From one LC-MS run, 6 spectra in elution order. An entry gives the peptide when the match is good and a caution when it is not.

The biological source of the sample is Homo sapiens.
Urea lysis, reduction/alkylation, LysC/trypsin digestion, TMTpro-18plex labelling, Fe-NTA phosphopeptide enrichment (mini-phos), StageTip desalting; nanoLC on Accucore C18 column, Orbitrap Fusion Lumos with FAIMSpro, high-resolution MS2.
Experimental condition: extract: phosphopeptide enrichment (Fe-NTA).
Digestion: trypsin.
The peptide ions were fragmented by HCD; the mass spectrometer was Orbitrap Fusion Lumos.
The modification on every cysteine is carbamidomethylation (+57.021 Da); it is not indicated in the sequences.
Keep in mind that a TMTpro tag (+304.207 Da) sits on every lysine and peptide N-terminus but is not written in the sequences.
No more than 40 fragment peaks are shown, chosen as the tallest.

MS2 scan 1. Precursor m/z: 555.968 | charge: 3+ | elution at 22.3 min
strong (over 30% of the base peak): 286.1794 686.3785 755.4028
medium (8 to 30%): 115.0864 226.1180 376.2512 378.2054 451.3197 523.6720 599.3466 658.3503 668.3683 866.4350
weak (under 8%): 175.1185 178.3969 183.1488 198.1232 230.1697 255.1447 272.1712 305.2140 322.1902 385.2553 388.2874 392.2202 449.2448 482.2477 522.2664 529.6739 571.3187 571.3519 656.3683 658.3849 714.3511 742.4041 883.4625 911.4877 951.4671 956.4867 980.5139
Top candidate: AGS(-18.01)PSPQPSGELPR
Certainty: tentative
Close rivals: AGSPS(-18.01)PQPSGELPR (speculative)
The fragments leave the site open.
Fragment ions, taking the likeliest candidate: y(1) = 175.12 | int(PQ-CO) = 198.12 | int(PQ) = 226.12 | y(2)-NH3 = 255.14 | y(2) = 272.17 | whole tag = 305.21 | b(1) = 376.25 | y(7)(2+) = 378.21 | y(3) = 385.26 | y(9)-NH3(2+) = 482.25 | y(5) = 571.32 | a(4) = 571.35 | b(4) = 599.35 | y(6) = 658.35 | a(5) = 658.38 | b(5)-H2O = 668.37 | b(5) = 686.38 | y(7) = 755.40 | y(8)-NH3 = 866.44 | y(8) = 883.46 | b(7) = 911.49 | y(9) = 980.51

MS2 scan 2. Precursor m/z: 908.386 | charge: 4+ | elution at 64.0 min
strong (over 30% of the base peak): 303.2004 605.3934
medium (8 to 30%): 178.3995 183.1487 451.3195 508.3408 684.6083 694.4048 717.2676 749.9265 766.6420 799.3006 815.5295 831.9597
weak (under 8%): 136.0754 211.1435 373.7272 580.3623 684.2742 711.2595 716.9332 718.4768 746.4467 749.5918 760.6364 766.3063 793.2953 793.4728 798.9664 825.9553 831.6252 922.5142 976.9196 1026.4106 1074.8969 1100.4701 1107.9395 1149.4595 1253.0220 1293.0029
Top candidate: no reliable match

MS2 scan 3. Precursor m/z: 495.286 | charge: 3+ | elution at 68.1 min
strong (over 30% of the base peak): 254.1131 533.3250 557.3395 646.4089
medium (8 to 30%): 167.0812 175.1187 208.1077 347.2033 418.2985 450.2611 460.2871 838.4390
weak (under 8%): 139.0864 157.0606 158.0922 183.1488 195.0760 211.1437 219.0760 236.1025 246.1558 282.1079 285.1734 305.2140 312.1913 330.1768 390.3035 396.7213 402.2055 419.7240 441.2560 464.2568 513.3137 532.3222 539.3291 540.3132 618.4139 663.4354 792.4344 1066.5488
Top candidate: LDIDS(-18.01)PPITAR
Certainty: good
Close rivals: n/a
Fragment ions: int(S(-18.01)P-CO) = 139.09 | y(1)-NH3 = 158.09 | int(S(-18.01)P) = 167.08 | y(1) = 175.12 | int(PI-CO) = 183.15 | int(PI) = 211.14 | y(2) = 246.16 | int(DS(-18.01)P) = 282.11 | whole tag = 305.21 | int(PIT) = 312.19 | y(3)-NH3 = 330.18 | y(3) = 347.20 | a(1) = 390.30 | b(1) = 418.30 | y(8)(2+) = 419.72 | y(4) = 460.29 | b(2) = 533.33 | y(5)-H2O = 539.33 | y(5)-NH3 = 540.31 | y(5) = 557.34 | a(3) = 618.41 | b(3) = 646.41 | y(8) = 838.44 | y(10) = 1066.55

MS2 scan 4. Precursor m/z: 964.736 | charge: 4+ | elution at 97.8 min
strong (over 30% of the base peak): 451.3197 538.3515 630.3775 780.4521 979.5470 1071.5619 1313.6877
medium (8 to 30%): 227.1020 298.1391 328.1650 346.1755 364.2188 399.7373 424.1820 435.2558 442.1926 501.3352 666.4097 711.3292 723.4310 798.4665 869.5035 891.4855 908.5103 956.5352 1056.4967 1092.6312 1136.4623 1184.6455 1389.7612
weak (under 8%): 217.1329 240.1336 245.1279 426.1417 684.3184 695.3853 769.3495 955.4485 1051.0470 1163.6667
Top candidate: PVEPAASDLEPFT(+79.97)PTDQSVTPEAIAQGGQSK
Certainty: tentative
Close rivals: PVEPAASDLEPFTPTDQSVT(+79.97)PEAIAQGGQSK (speculative); PVEPAASDLEPFTPTDQS(+79.97)VTPEAIAQGGQSK (speculative); PVEPAASDLEPFTPT(+79.97)DQSVTPEAIAQGGQSK (speculative)
The fragments leave the site open.
Fragment ions, taking the likeliest candidate: int(PF-CO) = 217.13 | int(EP) = 227.10 | int(PAA) = 240.13 | int(PF) = 245.13 | int(EPA) = 298.14 | int(PFT(+79.97)) = 426.14 | int(PTDQ) = 442.19 | y(1) = 451.32 | b(2) = 501.34 | y(2) = 538.35 | b(3) = 630.38 | y(3) = 666.41 | y(11)(2+) = 695.39 | y(4) = 723.43 | y(5) = 780.45 | b(5) = 798.47 | b(6) = 869.50 | y(6)-NH3 = 891.49 | y(6) = 908.51 | b(7) = 956.54 | y(7) = 979.55 | y(18)-NH3(2+) = 1051.05 | b(8) = 1071.56 | y(8) = 1092.63 | y(9) = 1163.67 | b(9) = 1184.65 | b(10) = 1313.69 | y(11) = 1389.76

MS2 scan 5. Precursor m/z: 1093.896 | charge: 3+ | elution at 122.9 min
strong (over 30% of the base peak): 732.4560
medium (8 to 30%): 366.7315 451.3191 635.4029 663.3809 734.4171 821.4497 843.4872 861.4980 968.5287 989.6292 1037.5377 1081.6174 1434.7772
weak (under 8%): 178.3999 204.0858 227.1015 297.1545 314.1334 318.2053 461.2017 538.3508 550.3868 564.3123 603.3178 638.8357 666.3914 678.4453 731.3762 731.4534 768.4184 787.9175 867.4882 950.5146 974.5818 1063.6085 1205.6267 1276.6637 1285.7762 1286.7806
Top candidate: GAMVASFS(+79.97)PAAGQLATPESFIEPPSK via the M+1 peak
Certainty: firm
Close rivals: n/a
Fragment ions: int(PE) = 227.10 | int(PAAG) = 297.15 | int(PES) = 314.13 | y(3)(2+) = 318.21 | y(4)(2+) = 366.73 | y(1) = 451.32 | int(PESF) = 461.20 | y(2) = 538.35 | b(3) = 564.31 | y(3) = 635.40 | b(4) = 663.38 | y(4) = 732.46 | b(5) = 734.42 | y(11)(2+) = 768.42 | b(6) = 821.45 | y(5)-H2O = 843.49 | y(5) = 861.50 | b(7)-H2O = 950.51 | y(6) = 974.58 | b(8)-H3PO4 = 1037.54 | b(10)-H3PO4 = 1205.63 | b(11)-H3PO4 = 1276.66 | y(10) = 1434.78

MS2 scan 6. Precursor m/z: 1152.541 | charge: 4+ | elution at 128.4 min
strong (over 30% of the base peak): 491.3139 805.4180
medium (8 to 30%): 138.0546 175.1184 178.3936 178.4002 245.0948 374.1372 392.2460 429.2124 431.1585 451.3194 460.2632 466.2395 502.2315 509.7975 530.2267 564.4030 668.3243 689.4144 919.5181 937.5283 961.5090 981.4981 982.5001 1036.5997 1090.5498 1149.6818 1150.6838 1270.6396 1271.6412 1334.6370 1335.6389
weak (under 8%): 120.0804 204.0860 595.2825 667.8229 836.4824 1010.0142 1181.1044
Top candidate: SVPTFTVIPEGPRS(+79.97)PS(+79.97)PLMVVDNEEEPM(+15.99)EGVPLEQYR via the M+1 peak
Certainty: fair
Close rivals: SVPTFTVIPEGPRS(+79.97)PS(+79.97)PLMVVDN(+0.98)EEEPM(+15.99)EGVPLEQYR (speculative)
The 1 Da shift has two readings: isotope or deamidation.
Fragment ions, taking the likeliest candidate: immonium F = 120.08 | y(1) = 175.12 | int(PM(+15.99)) = 245.09 | int(EPM(+15.99)) = 374.14 | b(1) = 392.25 | int(PM(+15.99)EG) = 431.16 | y(3) = 466.24 | b(2) = 491.31 | int(PM(+15.99)EGV) = 530.23 | y(4) = 595.28 | y(11)(2+) = 667.82 | y(11)(2+) iso1 = 668.32 | b(4) = 689.41 | y(6) = 805.42 | b(5) = 836.48 | b(6)-H2O = 919.52 | b(6) = 937.53 | y(8) = 961.51 | b(16)-H3PO4(2+) = 1010.01 | b(7) = 1036.60 | y(9) = 1090.55 | b(8) = 1149.68 | b(8) iso1 = 1150.68 | y(11)-CH4SO = 1270.64 | y(11)-CH4SO iso1 = 1271.64 | y(11) = 1334.64 | y(11) iso1 = 1335.64